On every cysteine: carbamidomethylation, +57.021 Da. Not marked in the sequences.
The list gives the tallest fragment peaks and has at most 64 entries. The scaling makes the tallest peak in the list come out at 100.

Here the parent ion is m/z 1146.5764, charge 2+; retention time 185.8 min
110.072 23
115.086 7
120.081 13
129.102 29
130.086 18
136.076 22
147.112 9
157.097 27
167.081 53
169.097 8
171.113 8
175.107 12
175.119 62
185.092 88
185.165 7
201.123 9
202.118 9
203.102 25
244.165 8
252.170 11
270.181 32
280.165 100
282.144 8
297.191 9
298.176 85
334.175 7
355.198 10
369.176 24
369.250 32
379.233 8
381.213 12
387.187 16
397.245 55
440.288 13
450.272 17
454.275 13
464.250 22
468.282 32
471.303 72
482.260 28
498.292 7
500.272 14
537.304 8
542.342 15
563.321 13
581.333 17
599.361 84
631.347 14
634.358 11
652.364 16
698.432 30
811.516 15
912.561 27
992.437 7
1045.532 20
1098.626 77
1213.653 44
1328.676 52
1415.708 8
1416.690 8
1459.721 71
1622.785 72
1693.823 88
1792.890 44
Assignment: TTPSIVAYMDDGETLVGAPAKR
Certainty: high
Lower-ranked matches: none close
Mods: none; Formula: C99H162N26O34S; Calculated mass: 2291.1467 Da; Precursor mass error: -3.7 ppm; Protein: Chaperone protein DnaK (dnaK, Q7WGI4); Protein positions: 35-56; Organism: Bordetella bronchiseptica; Precursor neutral mass: 2291.138 Da; Order not fixed by the main ion series: P3-S4, V6-A7, G12-E13, P19-K21
Fragment ions: 175.119: y1 +R | 471.303: y4 +PAK | 542.342: y5 +A | 599.361: y6 +G | 698.432: y7 +V | 811.516: y8 +L | 912.561: y9 +T | 1098.626: y11 +GE | 1213.653: y12 +D | 1328.676: y13 +D | 1459.721: y14 +M | 1622.785: y15 +Y | 1792.890: y17 +VA | 1045.532: y20++ +PSI | 203.102: b2 +TT | 387.187: b4 +PS | 500.272: b5 +I | 454.275: y4-NH3 | 185.092: b2-H2O | 282.144: b3-H2O | 369.176: b4-H2O | 482.260: b5-H2O | 581.333: b6-H2O | 652.364: b7-H2O | 175.107: a2 | 129.102: int(VG-CO) | 157.097: int(VG) | 169.097: int(AP) | 171.113: int(VA) | 201.123: int(SI) | 270.181: int(LVG) | 280.165: int(PSI-H2O) | 297.191: int(PAK) | 298.176: int(PSI) | 334.175: int(VAY) | 397.245: int(PSIV) | 468.282: int(PSIVA) | 631.347: int(PSIVAY) | 136.076: immonium Y

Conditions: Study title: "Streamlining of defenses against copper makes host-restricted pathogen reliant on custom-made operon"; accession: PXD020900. The sample material stems from Bordetella bronchiseptica. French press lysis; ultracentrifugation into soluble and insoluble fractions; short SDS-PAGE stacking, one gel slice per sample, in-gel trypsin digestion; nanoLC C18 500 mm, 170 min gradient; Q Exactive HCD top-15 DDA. Sample conditions: material: cells; medium: Stainer-Scholte medium. Digestion of the proteins employed trypsin. The data come from Q Exactive.